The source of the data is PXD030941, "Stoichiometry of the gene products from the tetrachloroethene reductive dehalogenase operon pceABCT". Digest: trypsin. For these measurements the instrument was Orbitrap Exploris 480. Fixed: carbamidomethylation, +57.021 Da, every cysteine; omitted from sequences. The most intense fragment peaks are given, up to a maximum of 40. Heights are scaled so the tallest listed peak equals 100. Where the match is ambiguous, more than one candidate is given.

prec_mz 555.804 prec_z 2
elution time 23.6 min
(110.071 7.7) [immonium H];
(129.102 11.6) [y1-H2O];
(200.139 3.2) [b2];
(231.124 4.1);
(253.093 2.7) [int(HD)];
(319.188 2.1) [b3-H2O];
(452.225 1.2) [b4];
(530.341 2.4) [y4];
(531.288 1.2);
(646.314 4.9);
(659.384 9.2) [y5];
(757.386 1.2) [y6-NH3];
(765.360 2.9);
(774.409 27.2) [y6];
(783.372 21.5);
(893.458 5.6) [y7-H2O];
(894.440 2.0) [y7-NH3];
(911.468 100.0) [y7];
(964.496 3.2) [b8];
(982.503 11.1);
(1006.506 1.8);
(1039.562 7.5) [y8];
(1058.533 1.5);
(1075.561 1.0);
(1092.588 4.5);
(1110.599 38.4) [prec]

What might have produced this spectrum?
AKHDENIRK
Match confidence: very strong
Not ruled out: n/a

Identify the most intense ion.
The ion y7 accounts for m/z 911.468: the last 7 residues (HDENIRK), charge 1+.